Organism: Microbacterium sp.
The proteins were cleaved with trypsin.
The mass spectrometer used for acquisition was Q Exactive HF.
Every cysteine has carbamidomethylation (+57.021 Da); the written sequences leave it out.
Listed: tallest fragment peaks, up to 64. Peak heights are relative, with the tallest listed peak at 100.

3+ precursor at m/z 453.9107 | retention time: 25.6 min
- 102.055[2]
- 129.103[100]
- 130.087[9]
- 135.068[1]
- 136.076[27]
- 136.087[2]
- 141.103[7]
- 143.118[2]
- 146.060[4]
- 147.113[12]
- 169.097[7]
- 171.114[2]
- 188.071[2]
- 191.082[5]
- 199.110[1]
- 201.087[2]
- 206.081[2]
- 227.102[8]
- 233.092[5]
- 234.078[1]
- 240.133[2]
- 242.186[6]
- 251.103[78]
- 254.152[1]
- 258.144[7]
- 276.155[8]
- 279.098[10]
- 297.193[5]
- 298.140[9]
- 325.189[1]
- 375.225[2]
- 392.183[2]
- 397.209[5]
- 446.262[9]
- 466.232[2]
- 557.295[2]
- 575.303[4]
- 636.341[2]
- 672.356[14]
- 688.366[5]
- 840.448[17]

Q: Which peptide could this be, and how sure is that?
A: DYLKPAPEAVEK (very high, 99%)

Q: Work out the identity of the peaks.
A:
m/z 102.06: immonium E
m/z 129.10: y1-H2O
m/z 130.09: y1-NH3
m/z 136.08: immonium Y
m/z 141.10: int(PA-CO)
m/z 143.12: int(AV-CO)
m/z 147.11: y1
m/z 169.10: int(PA)
m/z 171.11: int(AV)
m/z 199.11: int(PE-CO)
m/z 201.09: int(EA)
m/z 227.10: int(PE)
m/z 242.19: int(LK)
m/z 251.10: a2
m/z 258.14: y2-H2O
m/z 276.16: y2
m/z 279.10: b2
m/z 297.19: int(KPA)
m/z 298.14: int(APE)
m/z 375.23: y3
m/z 392.18: b3
m/z 397.21: int(PEAV)
m/z 446.26: y4
m/z 466.23: int(PAPEA)
m/z 557.30: y5-H2O
m/z 575.30: y5
m/z 672.36: y6
m/z 688.37: b6
m/z 840.45: y8